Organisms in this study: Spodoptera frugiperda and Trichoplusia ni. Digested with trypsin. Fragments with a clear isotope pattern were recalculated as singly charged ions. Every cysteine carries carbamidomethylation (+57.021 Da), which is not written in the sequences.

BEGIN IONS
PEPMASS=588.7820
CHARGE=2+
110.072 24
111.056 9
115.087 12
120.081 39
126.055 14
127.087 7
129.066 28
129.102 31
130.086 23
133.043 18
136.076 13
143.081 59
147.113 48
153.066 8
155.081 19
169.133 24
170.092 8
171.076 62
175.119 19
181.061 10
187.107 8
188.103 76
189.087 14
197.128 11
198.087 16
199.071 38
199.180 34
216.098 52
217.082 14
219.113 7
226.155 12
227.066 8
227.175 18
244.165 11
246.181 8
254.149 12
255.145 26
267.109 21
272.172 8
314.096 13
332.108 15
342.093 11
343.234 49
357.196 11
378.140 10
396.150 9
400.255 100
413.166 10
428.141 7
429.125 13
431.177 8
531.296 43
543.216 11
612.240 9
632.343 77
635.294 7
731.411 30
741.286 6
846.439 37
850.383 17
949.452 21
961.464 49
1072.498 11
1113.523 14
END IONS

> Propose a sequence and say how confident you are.
1. NTDDVTMGPVK, 0.99

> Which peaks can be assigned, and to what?
int(GP-CO) (127.087), y1-H2O (129.102), y1-NH3 (130.086), y1 (147.113), int(GP) (155.081), int(PV-CO) (169.133), a2 (188.103), int(TD-CO) (189.087), int(PV) (197.128), b2-H2O (198.087), b2-NH3 (199.071), b2 (216.098), int(TD) (217.082), y2 (246.181), int(GPV) (254.149), b3-NH3 (314.096), int(TDD) (332.108), y3 (343.234), y4 (400.255), b4-H2O (428.141), b4-NH3 (429.125), int(TDDV) (431.177), y5 (531.296), y6 (632.343), y7 (731.411), y8 (846.439), y9 (961.464)

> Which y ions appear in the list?
y1, y2, y3, y4, y5, y6, y7, y8 and y9.

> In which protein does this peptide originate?
RNA cytidine acetyltransferase (LOC118271275, A0A9R0DR79, Spodoptera frugiperda), residues 884 to 894; it is shared, with other genes numbering 1.